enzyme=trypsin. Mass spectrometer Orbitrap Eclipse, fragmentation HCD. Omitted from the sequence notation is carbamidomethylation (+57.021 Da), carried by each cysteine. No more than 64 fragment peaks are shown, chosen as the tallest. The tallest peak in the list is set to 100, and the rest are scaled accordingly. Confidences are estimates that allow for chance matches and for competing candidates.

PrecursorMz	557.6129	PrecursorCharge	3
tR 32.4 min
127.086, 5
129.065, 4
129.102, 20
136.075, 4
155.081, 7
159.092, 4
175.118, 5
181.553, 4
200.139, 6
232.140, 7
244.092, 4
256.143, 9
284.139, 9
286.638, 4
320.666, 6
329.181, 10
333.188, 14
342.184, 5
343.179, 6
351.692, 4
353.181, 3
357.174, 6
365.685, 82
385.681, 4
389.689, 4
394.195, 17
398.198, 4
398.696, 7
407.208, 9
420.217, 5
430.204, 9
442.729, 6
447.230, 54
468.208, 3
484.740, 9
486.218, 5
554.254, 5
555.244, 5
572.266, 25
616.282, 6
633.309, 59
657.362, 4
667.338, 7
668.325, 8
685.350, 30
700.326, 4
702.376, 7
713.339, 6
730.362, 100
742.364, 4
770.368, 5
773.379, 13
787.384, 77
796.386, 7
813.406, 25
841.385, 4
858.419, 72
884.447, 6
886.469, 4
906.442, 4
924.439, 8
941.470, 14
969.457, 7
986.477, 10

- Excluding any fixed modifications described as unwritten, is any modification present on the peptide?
  None.

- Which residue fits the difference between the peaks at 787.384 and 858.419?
  Gap 71.035: alanine (A), residue mass 71.037.

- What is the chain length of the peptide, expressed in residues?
  Residue count: 15.

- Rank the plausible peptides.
  #1 AKENELQAGPWNTGR | highly likely

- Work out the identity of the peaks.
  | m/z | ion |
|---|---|
| 127.086 | int(GP-CO) |
| 129.065 | int(AG) |
| 155.081 | int(GP) |
| 159.092 | imm(W) |
| 175.118 | y1+ |
| 200.139 | b2+ |
| 232.140 | y2+ |
| 244.092 | int(EN) |
| 256.143 | int(PW-CO) |
| 284.139 | int(PW) |
| 286.638 | b5++ |
| 329.181 | b3+ |
| 333.188 | y3+ |
| 343.179 | b6++ |
| 357.174 | y6-NH3++ |
| 365.685 | y6++ |
| 385.681 | y7-NH3++ |
| 394.195 | y7++ |
| 398.198 | b7-H2O++ |
| 398.696 | b7-NH3++ |
| 407.208 | b7++ |
| 430.204 | y4-NH3+ |
| 442.729 | b8++ |
| 447.230 | y4+ |
| 484.740 | y9-H2O++ |
| 486.218 | int(ENEL) |
| 554.254 | b5-H2O+ |
| 555.244 | b5-NH3+ |
| 572.266 | b5+ |
| 616.282 | y5-NH3+ |
| 633.309 | y5+ |
| 667.338 | b6-H2O+ |
| 668.325 | b6-NH3+ |
| 685.350 | b6+ |
| 713.339 | y6-NH3+ |
| 730.362 | y6+ |
| 787.384 | y7+ |
| 796.386 | b7-NH3+ |
| 813.406 | b7+ |
| 858.419 | y8+ |
| 884.447 | b8+ |
| 924.439 | b9-NH3+ |
| 941.470 | b9+ |
| 969.457 | y9-NH3+ |
| 986.477 | y9+ |

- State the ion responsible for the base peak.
  Ion y6+ is the peak at m/z 730.362: the last 6 residues (PWNTGR), charge 1+.